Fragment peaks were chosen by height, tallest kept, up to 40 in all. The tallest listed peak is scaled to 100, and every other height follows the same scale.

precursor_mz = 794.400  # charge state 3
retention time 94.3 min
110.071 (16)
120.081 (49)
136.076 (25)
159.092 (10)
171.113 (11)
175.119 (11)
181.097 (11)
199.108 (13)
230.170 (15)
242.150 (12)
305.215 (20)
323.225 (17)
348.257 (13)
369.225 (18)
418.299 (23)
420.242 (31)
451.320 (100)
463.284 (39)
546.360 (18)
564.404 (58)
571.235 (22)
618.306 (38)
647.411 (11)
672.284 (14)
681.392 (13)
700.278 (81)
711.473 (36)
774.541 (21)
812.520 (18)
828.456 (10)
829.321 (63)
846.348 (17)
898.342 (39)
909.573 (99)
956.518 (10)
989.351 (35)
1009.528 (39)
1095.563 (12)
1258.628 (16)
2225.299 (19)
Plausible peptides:
1. [+304.2071]-DC[+47.9847]EEC[+57.0215]IQLEPTFIK[+304.2071]: 90%
Explained intensity: 60%
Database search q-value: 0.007
Organism: Rattus norvegicus
Identified fragments:
451.320: y1
564.404: y2
711.473: y3
812.520: y4
909.573: y5
420.242: b1
571.235: b2
700.278: b3
829.321: b4
989.351: b5
672.284: a3
171.113: internal PT-CO
181.097: internal PT-H2O
199.108: internal PT
242.150: internal IQ
120.081: F immonium
305.215: whole tag

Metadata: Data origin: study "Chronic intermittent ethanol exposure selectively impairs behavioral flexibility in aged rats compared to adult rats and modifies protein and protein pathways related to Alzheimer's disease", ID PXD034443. The origin of the sample is Rattus norvegicus. Sample conditions: material: hippocampus; time: young adult (8 weeks old at start); tmt mix: ethanol gavage and water gavage rats; fraction: 15. The proteins underwent trypsin digestion. For these measurements the instrument was Q Exactive HF.